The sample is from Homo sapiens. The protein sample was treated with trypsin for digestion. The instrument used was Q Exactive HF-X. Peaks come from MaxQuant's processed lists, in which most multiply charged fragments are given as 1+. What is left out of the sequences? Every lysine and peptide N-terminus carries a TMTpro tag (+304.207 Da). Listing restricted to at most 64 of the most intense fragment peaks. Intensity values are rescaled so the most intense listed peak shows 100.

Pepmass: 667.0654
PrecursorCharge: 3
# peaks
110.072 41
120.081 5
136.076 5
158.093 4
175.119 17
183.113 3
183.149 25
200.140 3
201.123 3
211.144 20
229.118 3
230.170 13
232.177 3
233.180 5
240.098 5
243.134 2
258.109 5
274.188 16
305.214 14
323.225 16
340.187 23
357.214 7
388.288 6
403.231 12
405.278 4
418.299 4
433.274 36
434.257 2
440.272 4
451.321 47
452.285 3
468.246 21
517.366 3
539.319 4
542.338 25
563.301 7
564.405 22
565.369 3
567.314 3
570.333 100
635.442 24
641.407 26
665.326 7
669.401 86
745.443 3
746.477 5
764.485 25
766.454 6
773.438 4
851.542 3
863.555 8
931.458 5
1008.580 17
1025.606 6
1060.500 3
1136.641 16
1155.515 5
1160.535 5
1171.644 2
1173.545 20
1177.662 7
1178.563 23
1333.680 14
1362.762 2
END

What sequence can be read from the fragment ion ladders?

The precursor appears at m/z 667.0654 with charge 3+; its neutral mass is 1998.174 Da.

Starting from water plus a proton (19.018), the y series reads from the C-terminus:
y1 451.321: +432.303 = K(+304.21)
y2 564.405: +113.084 = L/I
y3 635.442: +71.037 = A
y4 764.485: +129.043 = E
y5 863.555: +99.070 = V
From the last y ion to the whole peptide (MH+): 1135.63 = residues not identified by this step

Reading the b ions from the N-terminus, with a proton (1.007) as the start:
b1 433.274: +432.267 = Q with the terminal +304.21
b2 570.333: +137.059 = H
b3 669.401: +99.068 = V
b4 766.454: +97.053 = P
b6 1008.580: +242.126 = a gap that could be E + L/I
b7 1136.641: +128.061 = Q

Result: QHVP{242.126}QVEALK, incomplete where a mass is shown. L is written for L/I.

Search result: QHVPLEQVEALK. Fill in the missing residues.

LE accounts for the 242.126 gap (calc. 242.127).
Peptide mass: 1998.176 Da (calculated).

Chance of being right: 99%
Ions assigned: 110.072 (imm. H), 183.149 (int PL-CO), 201.123 (int VE-CO), 211.144 (int PL), 229.118 (int VE), 240.098 (int EQ-H2O), 243.134 (int LE), 258.109 (int EQ), 305.214 (tag ion), 340.187 (int PLE), 405.278 (a1), 433.274 (b1), 440.272 (b5++), 451.321 (y1), 468.246 (int PLEQ), 542.338 (a2), 564.405 (y2), 567.314 (int PLEQV), 570.333 (b2), 635.442 (y3), 641.407 (a3), 669.401 (b3), 746.477 (y4-H2O), 764.485 (y4), 766.454 (b4), 863.555 (y5), 1008.580 (b6), 1136.641 (b7)